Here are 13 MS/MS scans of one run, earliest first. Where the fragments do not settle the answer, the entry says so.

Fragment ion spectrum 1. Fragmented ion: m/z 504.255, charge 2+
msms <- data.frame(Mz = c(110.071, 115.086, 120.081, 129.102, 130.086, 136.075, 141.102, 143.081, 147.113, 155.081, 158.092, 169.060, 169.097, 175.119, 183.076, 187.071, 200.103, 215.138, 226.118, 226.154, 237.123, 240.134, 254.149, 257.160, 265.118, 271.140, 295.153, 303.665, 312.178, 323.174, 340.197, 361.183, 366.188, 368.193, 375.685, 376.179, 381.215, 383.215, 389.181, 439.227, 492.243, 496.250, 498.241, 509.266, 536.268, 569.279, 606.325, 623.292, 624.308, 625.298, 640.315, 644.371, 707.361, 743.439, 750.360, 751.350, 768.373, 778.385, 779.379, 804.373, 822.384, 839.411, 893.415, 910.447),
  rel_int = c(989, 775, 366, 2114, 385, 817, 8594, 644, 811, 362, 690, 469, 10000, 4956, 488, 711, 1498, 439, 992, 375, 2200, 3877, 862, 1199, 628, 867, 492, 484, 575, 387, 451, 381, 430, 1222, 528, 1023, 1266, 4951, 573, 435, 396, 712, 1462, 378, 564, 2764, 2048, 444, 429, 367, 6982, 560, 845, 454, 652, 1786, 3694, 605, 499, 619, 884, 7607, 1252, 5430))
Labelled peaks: 110.07 = imm(H), 115.09 = AA-CO internal, 141.10 = a(2)+, 143.08 = AA internal, 158.09 = y(1)-NH3+, 169.10 = b(2)+, 175.12 = y(1)+, 187.07 = AD internal, 200.10 = AQ internal, 240.13 = b(3)+, 271.14 = AAQ internal, 295.15 = y(2)-NH3+, 312.18 = y(2)+, 340.20 = a(4)+, 366.19 = y(3)-NH3+, 368.19 = b(4)+, 375.69 = y(7)-H2O++, 376.18 = y(7)-NH3++, 383.22 = y(3)+, 439.23 = b(5)+, 498.24 = y(4)+, 569.28 = y(5)+, 623.29 = y(6)-NH3+, 625.30 = b(7)+, 640.32 = y(6)+, 750.36 = y(7)-H2O+, 751.35 = y(7)-NH3+, 768.37 = y(7)+, 822.38 = y(8)-NH3+, 839.41 = y(8)+, 893.42 = y(9)-NH3+, 910.45 = y(9)+
Suggested sequence: PAAQAADAHR - 99%
From protein: Zinc-binding dehydrogenase superfamily (Quinone oxidoreductase, NADPH dependent) (Rmet_0924, Q1LPW6)

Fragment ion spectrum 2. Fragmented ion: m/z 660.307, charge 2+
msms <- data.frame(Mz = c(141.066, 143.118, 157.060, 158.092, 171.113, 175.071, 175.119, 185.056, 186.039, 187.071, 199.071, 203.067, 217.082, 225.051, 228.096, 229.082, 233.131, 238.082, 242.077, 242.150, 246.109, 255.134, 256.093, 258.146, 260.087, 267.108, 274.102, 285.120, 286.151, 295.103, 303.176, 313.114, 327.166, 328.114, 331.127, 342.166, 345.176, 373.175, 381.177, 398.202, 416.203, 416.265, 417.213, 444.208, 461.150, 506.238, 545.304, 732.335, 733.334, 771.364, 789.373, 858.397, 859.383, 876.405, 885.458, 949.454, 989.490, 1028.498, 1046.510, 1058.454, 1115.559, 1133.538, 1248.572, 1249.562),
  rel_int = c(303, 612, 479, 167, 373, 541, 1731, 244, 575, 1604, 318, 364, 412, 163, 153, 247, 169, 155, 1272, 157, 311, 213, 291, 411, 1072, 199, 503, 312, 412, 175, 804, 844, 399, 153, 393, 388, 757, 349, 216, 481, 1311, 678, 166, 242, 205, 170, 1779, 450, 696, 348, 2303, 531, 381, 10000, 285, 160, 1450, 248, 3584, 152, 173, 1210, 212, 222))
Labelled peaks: 143.12 = GL-CO internal, 158.09 = y(1)-NH3+, 171.11 = GL internal, 175.07 = N[+0.9840]S-CO internal, 175.12 = y(1)+, 185.06 = N[+0.9840]S-H2O internal, 187.07 = b(2)+, 199.07 = SE-H2O internal, 203.07 = N[+0.9840]S internal, 217.08 = SE internal, 242.08 = N[+0.9840]SG-H2O internal, 242.15 = IQ internal, 246.11 = a(3)+, 256.09 = b(3)-H2O+, 258.15 = SGL internal, 260.09 = N[+0.9840]SG internal, 274.10 = b(3)+, 286.15 = y(2)-NH3+, 303.18 = y(2)+, 313.11 = b(4)-H2O+, 331.13 = b(4)+, 345.18 = SGLS internal, 416.27 = y(3)+, 444.21 = b(5)+, 461.15 = SEDE internal, 545.30 = y(4)+, 771.36 = y(6)-H2O+, 789.37 = y(6)+, 858.40 = y(7)-H2O+, 859.38 = y(7)-NH3+, 876.41 = y(7)+, 989.49 = y(8)+, 1028.50 = y(9)-H2O+, 1046.51 = y(9)+, 1133.54 = y(10)+, 1248.57 = y(11)+
Suggested sequence: AN[+0.9840]SGLSEDEIQR - 98%
From protein: Chaperone protein DnaK (dnaK, O33522)

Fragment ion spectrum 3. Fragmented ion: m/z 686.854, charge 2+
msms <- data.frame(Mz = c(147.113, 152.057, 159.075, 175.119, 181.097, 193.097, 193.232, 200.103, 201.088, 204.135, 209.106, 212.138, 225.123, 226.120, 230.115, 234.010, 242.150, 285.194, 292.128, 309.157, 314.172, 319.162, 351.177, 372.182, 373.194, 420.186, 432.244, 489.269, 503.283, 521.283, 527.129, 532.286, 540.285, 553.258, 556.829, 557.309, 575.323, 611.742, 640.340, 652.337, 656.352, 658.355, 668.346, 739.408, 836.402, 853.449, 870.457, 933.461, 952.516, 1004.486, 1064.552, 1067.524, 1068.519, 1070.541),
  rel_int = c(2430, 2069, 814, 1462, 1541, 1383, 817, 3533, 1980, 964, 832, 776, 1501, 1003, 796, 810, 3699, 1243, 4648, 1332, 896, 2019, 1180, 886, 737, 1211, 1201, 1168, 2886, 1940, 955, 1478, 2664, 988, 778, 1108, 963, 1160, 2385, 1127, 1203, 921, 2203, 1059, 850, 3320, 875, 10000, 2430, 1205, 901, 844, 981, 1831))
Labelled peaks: 147.11 = y(1)+, 242.15 = AIG internal, 292.13 = b(3)+, 319.16 = y(3)+, 351.18 = NVH internal, 420.19 = b(4)+, 432.24 = y(4)+, 503.28 = y(5)+, 532.29 = y(10)-NH3++, 640.34 = y(6)+, 739.41 = y(7)+, 853.45 = y(8)+, 952.52 = y(9)+
Suggested sequence: AGYQVNVHAIGDK via the M+1 peak - 99%
From protein: Metal-dependent amidohydrolase with the TIM-barrel fold (Rmet_4653, Q1LEB1)

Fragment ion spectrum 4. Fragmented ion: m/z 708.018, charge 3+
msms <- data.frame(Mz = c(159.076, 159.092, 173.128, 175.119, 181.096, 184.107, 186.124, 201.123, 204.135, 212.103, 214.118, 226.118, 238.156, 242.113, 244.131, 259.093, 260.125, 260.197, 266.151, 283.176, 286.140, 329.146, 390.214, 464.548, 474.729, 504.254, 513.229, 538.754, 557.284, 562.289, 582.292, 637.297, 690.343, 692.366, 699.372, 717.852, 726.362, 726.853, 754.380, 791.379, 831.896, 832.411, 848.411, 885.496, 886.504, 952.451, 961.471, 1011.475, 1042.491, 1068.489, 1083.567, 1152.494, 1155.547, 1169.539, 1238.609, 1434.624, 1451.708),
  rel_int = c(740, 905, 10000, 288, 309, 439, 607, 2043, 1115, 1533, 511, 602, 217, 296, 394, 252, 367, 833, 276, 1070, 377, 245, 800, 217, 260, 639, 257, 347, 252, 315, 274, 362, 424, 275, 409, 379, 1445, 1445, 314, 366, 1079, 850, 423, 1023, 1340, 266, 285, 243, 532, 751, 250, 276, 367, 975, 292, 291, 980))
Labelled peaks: 159.08 = TG internal, 159.09 = imm(W), 173.13 = a(2)+, 184.11 = PN-CO internal, 186.12 = y(2)-H2O+, 201.12 = b(2)+, 204.14 = y(2)+, 212.10 = PN internal, 242.11 = TGT-H2O internal, 260.13 = TGT internal, 283.18 = PK[+57.0215] internal, 390.21 = y(3)+, 504.25 = y(4)+, 557.28 = b(6)+, 690.34 = y(5)+, 717.85 = y(12)-NH3++, 726.36 = y(12)++, 791.38 = y(6)+, 831.90 = y(14)++, 848.41 = y(7)+, 952.45 = y(17)-H2O++, 961.47 = y(17)++, 1011.48 = y(8)+, 1068.49 = y(9)+, 1152.49 = y(10)-NH3+, 1169.54 = y(10)+, 1451.71 = y(12)+
Suggested sequence: SITGTPNPK[+57.0215]TGYGTWNWGK - 75%; alternatively another sequence or form - 25%

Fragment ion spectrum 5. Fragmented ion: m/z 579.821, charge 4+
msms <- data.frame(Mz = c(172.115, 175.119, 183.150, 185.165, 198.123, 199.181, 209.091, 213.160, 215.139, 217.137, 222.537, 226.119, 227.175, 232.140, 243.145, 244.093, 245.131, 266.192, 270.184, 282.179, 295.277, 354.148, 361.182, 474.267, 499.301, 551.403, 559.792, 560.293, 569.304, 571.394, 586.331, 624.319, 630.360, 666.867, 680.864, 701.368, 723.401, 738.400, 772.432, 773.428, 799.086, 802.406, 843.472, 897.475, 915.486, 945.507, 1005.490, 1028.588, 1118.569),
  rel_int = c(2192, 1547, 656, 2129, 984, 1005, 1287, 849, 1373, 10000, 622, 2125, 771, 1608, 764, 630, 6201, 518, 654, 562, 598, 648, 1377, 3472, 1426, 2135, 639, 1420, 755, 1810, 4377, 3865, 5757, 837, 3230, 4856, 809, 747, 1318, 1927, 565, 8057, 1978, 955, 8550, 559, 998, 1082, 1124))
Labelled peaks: 175.12 = y(1)+, 226.12 = b(2)-NH3+, 232.14 = y(2)+, 243.15 = b(2)+, 282.18 = PIA internal, 361.18 = y(3)+, 474.27 = y(4)+, 560.29 = b(11)++, 624.32 = b(12)++, 630.36 = y(6)+, 680.86 = b(13)++, 723.40 = y(15)-NH3++, 772.43 = y(8)+, 843.47 = y(9)+
Suggested sequence: NKPIAAVC[+57.0215]HGAQLLAAAGVLEGR - 99%
From protein: Intracellular protease/amidase/DJ-1/PfpI family (Rmet_0310, Q1LRN0)

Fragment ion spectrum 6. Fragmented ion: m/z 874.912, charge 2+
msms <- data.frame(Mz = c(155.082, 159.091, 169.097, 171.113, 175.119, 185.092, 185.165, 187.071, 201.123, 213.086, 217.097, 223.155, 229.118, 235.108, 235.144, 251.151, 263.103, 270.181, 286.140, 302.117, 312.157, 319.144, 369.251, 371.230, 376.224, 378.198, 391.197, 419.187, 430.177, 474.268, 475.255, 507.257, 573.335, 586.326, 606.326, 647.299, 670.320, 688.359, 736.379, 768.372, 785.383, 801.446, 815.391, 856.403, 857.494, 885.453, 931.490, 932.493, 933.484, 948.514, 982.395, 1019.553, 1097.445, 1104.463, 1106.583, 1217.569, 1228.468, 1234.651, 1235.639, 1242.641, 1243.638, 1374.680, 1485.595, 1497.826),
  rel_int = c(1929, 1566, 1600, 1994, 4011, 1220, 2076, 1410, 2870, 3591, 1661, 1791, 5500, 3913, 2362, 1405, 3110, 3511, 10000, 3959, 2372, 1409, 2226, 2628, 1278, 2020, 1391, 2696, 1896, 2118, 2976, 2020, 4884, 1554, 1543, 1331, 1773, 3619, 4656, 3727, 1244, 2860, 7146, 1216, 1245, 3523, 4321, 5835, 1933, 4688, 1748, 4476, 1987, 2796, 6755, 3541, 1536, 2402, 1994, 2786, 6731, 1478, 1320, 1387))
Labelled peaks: 235.11 = a(2)+, 263.10 = b(2)+, 391.20 = a(4)+, 419.19 = b(4)+, 475.26 = y(5)+, 647.30 = y(7)+, 815.39 = y(9)+, 1104.46 = y(11)+
Suggested sequence: N[+0.9840]FVGILC[+57.0215]EPAGDAGAEK - 80%; alternatively another sequence or form - 20%

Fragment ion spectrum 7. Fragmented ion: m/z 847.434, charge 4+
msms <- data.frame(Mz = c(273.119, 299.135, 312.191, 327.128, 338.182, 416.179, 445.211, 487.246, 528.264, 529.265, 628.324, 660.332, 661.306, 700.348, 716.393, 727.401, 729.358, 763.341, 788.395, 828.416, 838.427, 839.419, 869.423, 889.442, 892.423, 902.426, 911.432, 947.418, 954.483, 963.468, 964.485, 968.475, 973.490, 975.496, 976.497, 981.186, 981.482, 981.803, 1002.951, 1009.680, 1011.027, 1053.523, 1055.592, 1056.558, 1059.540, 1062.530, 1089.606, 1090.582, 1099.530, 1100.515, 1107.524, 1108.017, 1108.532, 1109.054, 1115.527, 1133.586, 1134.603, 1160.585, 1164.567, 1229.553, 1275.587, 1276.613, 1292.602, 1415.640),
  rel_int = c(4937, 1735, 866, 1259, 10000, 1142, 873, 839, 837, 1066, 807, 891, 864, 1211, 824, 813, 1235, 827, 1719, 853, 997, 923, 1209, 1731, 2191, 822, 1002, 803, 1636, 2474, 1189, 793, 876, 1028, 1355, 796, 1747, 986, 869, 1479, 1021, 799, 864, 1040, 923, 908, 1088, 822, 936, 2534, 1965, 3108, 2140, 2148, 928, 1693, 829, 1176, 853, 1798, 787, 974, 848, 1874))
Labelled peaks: 416.18 = b(4)+, 529.27 = b(5)+, 628.32 = b(6)+, 660.33 = y(5)+, 788.40 = y(6)+, 869.42 = y(15)++, 889.44 = y(7)+, 954.48 = y(17)++, 1011.03 = y(18)++, 1056.56 = b(20)++, 1059.54 = y(9)+, 1062.53 = y(29)+++, 1099.53 = b(10)+, 1160.59 = y(10)+, 1164.57 = b(22)++
Suggested sequence: NSVDIVNELDAPVLGLYGGK[+57.0215]DTGITQEQVER - 35%; alternatively another sequence or form - 65%

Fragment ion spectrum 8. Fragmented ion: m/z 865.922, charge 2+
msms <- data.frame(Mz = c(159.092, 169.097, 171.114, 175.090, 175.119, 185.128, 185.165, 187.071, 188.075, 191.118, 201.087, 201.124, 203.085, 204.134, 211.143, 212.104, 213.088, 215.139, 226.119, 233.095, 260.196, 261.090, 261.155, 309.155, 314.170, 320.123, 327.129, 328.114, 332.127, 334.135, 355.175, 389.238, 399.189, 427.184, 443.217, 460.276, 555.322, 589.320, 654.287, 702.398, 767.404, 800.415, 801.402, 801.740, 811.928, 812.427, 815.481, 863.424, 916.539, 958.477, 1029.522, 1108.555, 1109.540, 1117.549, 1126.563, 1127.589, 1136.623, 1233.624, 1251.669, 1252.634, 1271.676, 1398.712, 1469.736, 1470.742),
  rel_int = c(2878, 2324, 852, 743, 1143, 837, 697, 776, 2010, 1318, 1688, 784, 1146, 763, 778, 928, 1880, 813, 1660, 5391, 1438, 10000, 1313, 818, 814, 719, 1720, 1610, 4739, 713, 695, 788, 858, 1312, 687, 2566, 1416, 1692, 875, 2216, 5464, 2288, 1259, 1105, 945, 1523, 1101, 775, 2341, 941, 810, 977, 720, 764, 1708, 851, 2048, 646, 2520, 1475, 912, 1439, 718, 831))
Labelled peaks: 233.10 = a(2)+, 260.20 = y(2)+, 261.09 = b(2)+, 314.17 = LEA internal, 320.12 = FDG internal, 332.13 = b(3)+, 389.24 = y(3)+, 460.28 = y(4)+, 589.32 = y(5)+, 702.40 = y(6)+, 815.48 = y(7)+, 916.54 = y(8)+, 1136.62 = y(10)+, 1233.62 = y(11)-H2O+, 1251.67 = y(11)+, 1398.71 = y(12)+, 1469.74 = y(13)+, 1470.74 = y(13)+ isotope
Suggested sequence: MEAFDGYTLLEAELK via the M+1 peak - 99%
From protein: Pseudouridine synthase (rluC, Q1LKL0)

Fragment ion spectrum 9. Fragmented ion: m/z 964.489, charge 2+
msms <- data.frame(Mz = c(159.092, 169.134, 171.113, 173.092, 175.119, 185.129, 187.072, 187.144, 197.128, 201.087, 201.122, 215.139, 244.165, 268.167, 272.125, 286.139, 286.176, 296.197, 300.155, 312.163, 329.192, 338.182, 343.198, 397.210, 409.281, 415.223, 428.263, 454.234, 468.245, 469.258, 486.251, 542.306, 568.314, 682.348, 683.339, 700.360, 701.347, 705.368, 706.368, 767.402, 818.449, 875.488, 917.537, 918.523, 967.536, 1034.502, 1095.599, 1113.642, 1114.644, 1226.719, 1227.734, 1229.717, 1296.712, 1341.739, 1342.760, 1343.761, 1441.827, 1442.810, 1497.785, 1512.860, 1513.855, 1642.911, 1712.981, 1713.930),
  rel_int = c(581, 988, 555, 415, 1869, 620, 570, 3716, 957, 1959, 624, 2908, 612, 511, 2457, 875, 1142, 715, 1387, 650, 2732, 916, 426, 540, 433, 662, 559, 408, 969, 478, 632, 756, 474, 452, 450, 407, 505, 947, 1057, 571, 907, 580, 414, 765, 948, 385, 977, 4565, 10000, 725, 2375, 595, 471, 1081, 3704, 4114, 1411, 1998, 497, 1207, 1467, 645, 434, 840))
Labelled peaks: 175.12 = y(1)+, 187.07 = b(2)+, 300.16 = b(3)+, 967.54 = y(9)+, 1095.60 = y(10)+
Suggested sequence: DALMNSSLQGGYFILAAR via the M+1 peak - 30%; alternatively DALMN[+0.9840]SSLQGGYFILAAR - 20%; alternatively another sequence or form - 50%
A deamidated peptide is hard to tell from a heavier isotope of the unmodified one.

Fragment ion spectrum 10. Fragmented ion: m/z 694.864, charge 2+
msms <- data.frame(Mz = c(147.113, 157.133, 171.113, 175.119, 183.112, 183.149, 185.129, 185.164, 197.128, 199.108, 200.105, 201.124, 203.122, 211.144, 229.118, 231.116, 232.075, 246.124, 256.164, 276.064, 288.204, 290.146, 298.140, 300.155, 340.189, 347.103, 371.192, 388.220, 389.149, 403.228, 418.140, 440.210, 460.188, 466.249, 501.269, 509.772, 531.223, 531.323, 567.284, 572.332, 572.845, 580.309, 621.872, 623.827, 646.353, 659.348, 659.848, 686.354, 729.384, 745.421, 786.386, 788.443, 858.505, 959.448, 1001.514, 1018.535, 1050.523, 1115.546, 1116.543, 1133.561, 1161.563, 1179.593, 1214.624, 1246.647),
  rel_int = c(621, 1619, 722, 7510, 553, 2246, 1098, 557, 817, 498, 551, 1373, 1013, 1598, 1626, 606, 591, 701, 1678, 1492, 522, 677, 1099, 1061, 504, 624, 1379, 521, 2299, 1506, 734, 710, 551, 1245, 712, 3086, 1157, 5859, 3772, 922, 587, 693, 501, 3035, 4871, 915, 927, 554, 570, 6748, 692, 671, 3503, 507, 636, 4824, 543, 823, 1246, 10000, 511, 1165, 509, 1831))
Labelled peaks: 157.13 = AI-CO internal, 175.12 = y(1)+, 185.13 = AI internal, 201.12 = ID-CO internal, 229.12 = ID internal, 256.16 = b(3)+, 276.06 = DC[+57.0215] internal, 290.15 = y(2)+, 300.16 = AID internal, 371.19 = b(4)+, 389.15 = IDC[+57.0215] internal, 403.23 = y(3)+, 460.19 = AIDC[+57.0215] internal, 509.77 = y(8)++, 531.22 = b(5)+, 531.32 = y(4)+, 567.28 = y(9)++, 623.83 = y(10)++, 646.35 = y(5)+, 659.35 = y(11)++, 659.85 = y(11)++ isotope, 686.35 = precursor-NH3++, 745.42 = y(6)+, 858.51 = y(7)+, 1001.51 = y(8)-NH3+, 1018.54 = y(8)+, 1115.55 = y(9)-H2O+, 1116.54 = y(9)-NH3+, 1133.56 = y(9)+, 1246.65 = y(10)+
Suggested sequence: AAIDC[+57.0215]LVDKLDR - 99%
From protein: Ribosome hibernation promoting factor (rpoX, Q1LRN8)

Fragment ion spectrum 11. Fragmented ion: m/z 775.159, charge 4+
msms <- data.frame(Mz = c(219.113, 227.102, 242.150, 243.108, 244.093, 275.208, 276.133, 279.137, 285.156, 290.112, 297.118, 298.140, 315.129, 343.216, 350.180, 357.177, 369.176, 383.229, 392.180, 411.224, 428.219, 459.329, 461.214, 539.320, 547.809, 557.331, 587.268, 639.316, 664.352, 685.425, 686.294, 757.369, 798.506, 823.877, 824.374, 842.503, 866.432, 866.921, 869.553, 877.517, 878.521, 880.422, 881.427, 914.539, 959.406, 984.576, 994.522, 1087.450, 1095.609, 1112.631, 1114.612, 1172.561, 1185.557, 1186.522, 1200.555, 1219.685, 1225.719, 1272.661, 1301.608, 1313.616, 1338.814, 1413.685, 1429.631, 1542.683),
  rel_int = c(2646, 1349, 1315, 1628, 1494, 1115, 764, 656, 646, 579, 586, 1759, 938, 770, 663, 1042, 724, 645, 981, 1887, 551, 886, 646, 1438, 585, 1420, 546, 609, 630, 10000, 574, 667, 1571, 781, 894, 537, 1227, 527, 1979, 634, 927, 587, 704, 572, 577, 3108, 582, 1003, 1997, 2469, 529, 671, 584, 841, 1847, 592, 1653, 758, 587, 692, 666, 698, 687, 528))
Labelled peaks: 219.11 = b(2)+, 227.10 = PE internal, 242.15 = LQ internal, 243.11 = GGQ internal, 244.09 = QN[+0.9840] internal, 275.21 = y(2)+, 276.13 = b(3)+, 285.16 = GQV internal, 298.14 = PEA internal, 315.13 = QN[+0.9840]A internal, 343.22 = y(6)++, 357.18 = LQN[+0.9840] internal, 411.22 = AIPE internal, 459.33 = y(4)+, 461.21 = b(5)+, 539.32 = PEALK internal, 547.81 = y(10)-H2O++, 685.43 = y(6)+, 798.51 = y(7)+, 823.88 = b(17)++, 824.37 = b(17)++ isotope, 869.55 = y(8)+, 880.42 = b(18)++, 984.58 = y(9)+, 1095.61 = y(10)-NH3+, 1112.63 = y(10)+, 1200.56 = b(13)-NH3+, 1225.72 = y(11)+, 1338.81 = y(12)+
Suggested sequence: AFGGQVSTFGGHAWDAGLLLQN[+0.9840]AIPEALKK - 90%
From protein: ABC-type transporter, periplasmic component (Rmet_3513, Q1LHJ1)

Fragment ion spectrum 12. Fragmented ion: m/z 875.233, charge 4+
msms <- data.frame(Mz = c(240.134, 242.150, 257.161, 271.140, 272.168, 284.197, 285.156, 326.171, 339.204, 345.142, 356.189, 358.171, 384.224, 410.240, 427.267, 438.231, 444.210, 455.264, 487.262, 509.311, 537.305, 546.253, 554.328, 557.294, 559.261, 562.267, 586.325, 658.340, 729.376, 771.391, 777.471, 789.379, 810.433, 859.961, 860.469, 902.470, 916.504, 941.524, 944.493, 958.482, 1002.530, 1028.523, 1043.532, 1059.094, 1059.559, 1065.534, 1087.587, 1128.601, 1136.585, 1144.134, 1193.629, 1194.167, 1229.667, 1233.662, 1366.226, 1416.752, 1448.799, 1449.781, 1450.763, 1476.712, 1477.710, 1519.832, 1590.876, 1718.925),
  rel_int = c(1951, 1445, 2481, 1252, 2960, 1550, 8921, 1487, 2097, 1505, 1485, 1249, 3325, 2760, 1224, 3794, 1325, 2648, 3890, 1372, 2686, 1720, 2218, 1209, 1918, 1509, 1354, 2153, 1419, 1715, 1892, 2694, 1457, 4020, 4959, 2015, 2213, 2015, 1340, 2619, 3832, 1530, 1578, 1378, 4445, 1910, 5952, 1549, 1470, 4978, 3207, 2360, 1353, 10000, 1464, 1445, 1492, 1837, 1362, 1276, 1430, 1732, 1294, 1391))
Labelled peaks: 242.15 = IGA internal, 257.16 = a(3)+, 271.14 = GAAA internal, 284.20 = LVA internal, 285.16 = b(3)+, 384.22 = b(4)+, 427.27 = a(5)+, 438.23 = b(5)-NH3+, 444.21 = EGK[+58.0055]A internal, 455.26 = b(5)+, 537.31 = b(6)-NH3+, 554.33 = b(6)+, 860.47 = y(17)++, 944.49 = y(29)+++, 1059.56 = y(21)++, 1193.63 = b(13)-NH3+, 1194.17 = y(24)++, 1229.67 = y(25)++, 1449.78 = y(13)+
Suggested sequence: GNLVAVITNGTAVLGLGDIGAAASKPVMEGK[+58.0055]AGLFK - 15%; alternatively GNLVAVITNGTAVLGLGDIGAAASK[+58.0055]PVMEGKAGLFK - 15%; alternatively another sequence or form - 70%
Positional isomers that this scan does not fully resolve.

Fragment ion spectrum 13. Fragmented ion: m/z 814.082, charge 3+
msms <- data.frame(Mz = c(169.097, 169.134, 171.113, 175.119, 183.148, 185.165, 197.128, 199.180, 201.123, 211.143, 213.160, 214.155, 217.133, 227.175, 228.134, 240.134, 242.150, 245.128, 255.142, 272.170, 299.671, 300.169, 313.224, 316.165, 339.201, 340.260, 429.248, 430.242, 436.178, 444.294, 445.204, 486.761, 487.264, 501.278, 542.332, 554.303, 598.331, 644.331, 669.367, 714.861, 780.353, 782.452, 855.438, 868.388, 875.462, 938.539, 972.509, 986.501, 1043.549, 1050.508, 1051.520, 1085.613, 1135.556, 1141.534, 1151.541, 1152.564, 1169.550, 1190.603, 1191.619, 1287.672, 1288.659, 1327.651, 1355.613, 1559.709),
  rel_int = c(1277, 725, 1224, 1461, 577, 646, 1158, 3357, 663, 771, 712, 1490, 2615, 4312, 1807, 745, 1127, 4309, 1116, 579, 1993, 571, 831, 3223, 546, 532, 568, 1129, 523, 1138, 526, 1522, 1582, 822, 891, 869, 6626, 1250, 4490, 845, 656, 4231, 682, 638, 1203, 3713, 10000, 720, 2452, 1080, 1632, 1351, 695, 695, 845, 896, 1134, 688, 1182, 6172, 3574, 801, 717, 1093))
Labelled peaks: 171.11 = b(2)+, 175.12 = y(1)+, 228.13 = b(3)+, 240.13 = APA internal, 255.14 = y(2)-NH3+, 272.17 = y(2)+, 299.67 = y(6)++, 430.24 = y(4)+, 501.28 = y(5)+, 598.33 = y(6)+, 669.37 = y(7)+, 782.45 = y(8)+, 855.44 = y(16)++, 868.39 = b(8)+, 938.54 = y(10)+, 1050.51 = y(19)++, 1085.61 = y(11)+, 1135.56 = y(21)++, 1151.54 = b(11)-H2O+, 1169.55 = b(11)+, 1355.61 = b(12)+, 1559.71 = b(14)+
Suggested sequence: GLGLENFDISTWFGVLAPAGTPR and a sodium ion in place of a proton (+21.982 Da), position not fixed by the fragments - 90%
From protein: Extra-cytoplasmic Solute Receptor (bug, Q1LQ62)

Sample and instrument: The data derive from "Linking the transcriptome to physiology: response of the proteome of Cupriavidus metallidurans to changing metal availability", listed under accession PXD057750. The origin of the sample is Cupriavidus metallidurans CH34. Experimental condition: medium: Tris-buffered mineral salt medium with sodium gluconate. The digest was prepared with trypsin. Instrument = Orbitrap Exploris 480; fragmentation = HCD.